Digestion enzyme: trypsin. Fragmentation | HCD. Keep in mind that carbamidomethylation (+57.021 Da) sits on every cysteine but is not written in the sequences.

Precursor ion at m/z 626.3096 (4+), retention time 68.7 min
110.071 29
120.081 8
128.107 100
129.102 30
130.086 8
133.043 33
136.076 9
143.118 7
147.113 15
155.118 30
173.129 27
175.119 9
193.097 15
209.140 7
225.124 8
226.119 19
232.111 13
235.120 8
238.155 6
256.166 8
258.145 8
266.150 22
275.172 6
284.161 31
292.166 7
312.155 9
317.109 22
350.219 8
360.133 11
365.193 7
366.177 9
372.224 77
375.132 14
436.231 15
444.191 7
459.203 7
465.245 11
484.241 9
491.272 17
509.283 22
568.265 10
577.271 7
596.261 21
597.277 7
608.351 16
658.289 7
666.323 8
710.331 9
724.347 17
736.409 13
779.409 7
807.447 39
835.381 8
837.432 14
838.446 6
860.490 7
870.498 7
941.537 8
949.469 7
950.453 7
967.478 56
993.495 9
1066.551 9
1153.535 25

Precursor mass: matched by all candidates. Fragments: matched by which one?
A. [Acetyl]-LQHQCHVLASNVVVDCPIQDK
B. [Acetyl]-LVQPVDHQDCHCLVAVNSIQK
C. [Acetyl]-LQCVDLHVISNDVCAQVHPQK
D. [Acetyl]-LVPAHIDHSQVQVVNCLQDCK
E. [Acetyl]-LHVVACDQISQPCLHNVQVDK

Best fit: C

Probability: 0.99
Matched peaks: 147.113: y1 | 275.172: y2 | 372.224: y3 | 509.283: y4 | 608.351: y5 | 736.409: y6 | 807.447: y7 | 967.478: y8 | 484.241: y8++ | 1066.551: y9 | 284.161: b2 | 444.191: b3 | 658.289: b5 | 129.102: y1-H2O | 130.086: y1-NH3 | 258.145: y2-NH3 | 491.272: y4-H2O | 950.453: y8-NH3 | 266.150: b2-H2O | 710.331: b12-NH3++ | 128.107: a1 | 256.166: a2 | 226.119: internal PQ | 235.120: internal HP | 317.109: internal SND | 350.219: internal LHV | 360.133: internal CAQ | 365.193: internal QVH | 366.177: internal DLH | 375.132: internal CVD | 436.231: internal AQVH | 459.203: internal VCAQ | 465.245: internal VDLH | 110.071: Imm-H | 133.043: Imm-C(cam)